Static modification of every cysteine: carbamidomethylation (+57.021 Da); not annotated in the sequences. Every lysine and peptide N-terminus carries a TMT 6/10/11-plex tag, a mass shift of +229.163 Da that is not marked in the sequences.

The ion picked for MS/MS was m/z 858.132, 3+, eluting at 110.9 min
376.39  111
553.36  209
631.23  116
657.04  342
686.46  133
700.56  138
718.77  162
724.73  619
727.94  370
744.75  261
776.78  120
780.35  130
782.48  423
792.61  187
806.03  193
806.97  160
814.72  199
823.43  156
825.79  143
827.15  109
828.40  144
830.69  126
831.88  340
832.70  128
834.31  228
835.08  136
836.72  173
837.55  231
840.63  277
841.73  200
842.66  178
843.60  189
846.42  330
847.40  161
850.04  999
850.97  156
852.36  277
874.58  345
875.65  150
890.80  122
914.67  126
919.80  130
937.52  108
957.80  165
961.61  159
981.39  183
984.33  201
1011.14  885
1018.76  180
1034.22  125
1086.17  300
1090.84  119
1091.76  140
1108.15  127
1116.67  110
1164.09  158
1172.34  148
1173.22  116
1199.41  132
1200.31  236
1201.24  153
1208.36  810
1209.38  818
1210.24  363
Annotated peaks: none
First choice: no reliable match
Observed mass: 2571.374 Da

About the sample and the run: The sample derives from Homo sapiens. The peptides result from digestion with trypsin. Peptides were fragmented with CID and the spectra were recorded on Orbitrap Fusion Lumos. Fragments were measured at unit resolution, so match them within 0.5 m/z.